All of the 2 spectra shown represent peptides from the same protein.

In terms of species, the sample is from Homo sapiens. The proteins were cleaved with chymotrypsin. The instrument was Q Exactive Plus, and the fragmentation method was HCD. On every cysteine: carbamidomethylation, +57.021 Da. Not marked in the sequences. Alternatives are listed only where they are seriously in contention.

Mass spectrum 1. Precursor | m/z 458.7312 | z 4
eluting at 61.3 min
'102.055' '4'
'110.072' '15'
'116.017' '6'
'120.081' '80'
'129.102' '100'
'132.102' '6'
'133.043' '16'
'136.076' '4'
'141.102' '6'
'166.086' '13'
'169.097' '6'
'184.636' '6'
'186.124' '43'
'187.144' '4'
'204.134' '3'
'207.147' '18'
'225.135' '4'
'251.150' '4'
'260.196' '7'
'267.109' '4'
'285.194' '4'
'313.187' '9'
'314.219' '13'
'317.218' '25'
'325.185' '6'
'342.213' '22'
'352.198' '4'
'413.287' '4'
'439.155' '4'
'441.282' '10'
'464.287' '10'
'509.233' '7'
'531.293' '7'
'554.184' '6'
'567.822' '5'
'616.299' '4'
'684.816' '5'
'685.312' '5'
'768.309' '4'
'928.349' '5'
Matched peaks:
132.102 y1 +L
260.196 y2 +K
317.218 y3 +G
464.287 y4 +F
509.233 y9²⁺
616.299 y11²⁺ +TL
186.124 b2 +GK
342.213 b4 +GV
441.282 b5 +V
684.816 b13²⁺
169.097 b2-NH3
225.135 b3-H2O
325.185 b4-NH3
314.219 a4
413.287 a5
251.150 internal-LH
267.109 internal-HE
285.194 internal-KGV
352.198 internal-TLH
439.155 internal-HEGD
102.055 Imm-E
110.072 Imm-H
120.081 Imm-F
133.043 Imm-C(cam)
685.312 b13²⁺ 13C
Candidates, best first:
  GKGVVCTLHEGDDFGKL (0.99)

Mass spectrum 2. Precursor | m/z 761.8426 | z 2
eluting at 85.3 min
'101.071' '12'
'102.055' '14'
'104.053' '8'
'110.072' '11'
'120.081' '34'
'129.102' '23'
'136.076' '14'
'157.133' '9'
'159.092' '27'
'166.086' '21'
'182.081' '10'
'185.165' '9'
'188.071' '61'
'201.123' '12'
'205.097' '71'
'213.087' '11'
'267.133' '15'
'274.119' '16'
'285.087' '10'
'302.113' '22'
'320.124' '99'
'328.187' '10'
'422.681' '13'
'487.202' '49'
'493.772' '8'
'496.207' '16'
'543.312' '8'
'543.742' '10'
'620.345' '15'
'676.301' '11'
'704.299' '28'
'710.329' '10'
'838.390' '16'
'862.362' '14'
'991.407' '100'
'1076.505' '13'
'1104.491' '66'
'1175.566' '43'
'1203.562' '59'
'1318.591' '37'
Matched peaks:
205.097 y1 +W
320.124 y2 +D
704.299 b5
862.362 b7 +GT
991.407 b8 +E
496.207 b8²⁺
1104.491 b9 +L
1203.562 b10 +V
1318.591 b11 +D
302.113 y2-H2O
422.681 b7-H2O²⁺
487.202 b8-H2O²⁺
543.742 b9-H2O²⁺
676.301 a5
1175.566 a10
328.187 internal-LVD
101.071 Imm-Q
102.055 Imm-E
159.092 Imm-W
Candidates, best first:
  RQCCVGTELVDW (0.99)

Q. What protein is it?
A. Rap guanine nucleotide exchange factor 4 (RAPGEF4, Q8WZA2).

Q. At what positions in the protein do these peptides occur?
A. RQCCVGTELVDW (233-244), GKGVVCTLHEGDDFGKL (408-424).

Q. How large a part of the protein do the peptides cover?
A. 29 of the 1011 residues, or 3%.